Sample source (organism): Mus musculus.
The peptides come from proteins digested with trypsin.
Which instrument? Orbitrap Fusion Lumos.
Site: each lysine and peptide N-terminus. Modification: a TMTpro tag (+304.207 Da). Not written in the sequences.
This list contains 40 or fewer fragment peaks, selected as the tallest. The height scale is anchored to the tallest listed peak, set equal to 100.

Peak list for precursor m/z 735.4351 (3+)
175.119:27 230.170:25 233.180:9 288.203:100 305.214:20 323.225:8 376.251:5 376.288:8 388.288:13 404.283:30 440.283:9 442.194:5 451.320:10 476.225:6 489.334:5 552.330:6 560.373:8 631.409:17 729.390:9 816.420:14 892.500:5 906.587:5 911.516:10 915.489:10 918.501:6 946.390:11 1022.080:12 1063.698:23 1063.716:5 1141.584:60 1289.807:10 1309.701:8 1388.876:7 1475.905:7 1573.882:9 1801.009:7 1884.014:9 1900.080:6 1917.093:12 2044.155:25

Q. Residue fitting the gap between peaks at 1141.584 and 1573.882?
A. A difference of 432.298 is observed; it matches lysine (K) with a TMTpro tag, residue mass 432.302.

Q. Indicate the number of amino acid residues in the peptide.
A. It contains 14 residues.

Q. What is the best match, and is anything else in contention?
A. VQVKPEVSPTQDIR
Conf.: 99%

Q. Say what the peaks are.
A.
m/z 175.119: y1
m/z 288.203: y2
m/z 729.390: y6
m/z 816.420: y7
m/z 915.489: y8
m/z 1141.584: y10
m/z 1573.882: y11
m/z 1801.009: y13
m/z 404.283: b1
m/z 631.409: b3
m/z 1063.716: b4
m/z 1289.807: b6
m/z 1388.876: b7
m/z 1475.905: b8
m/z 1917.093: b12
m/z 892.500: y13-NH3++
m/z 1900.080: b12-NH3
m/z 376.288: a1
m/z 442.194: internal PTQD
m/z 305.214: cleaved tag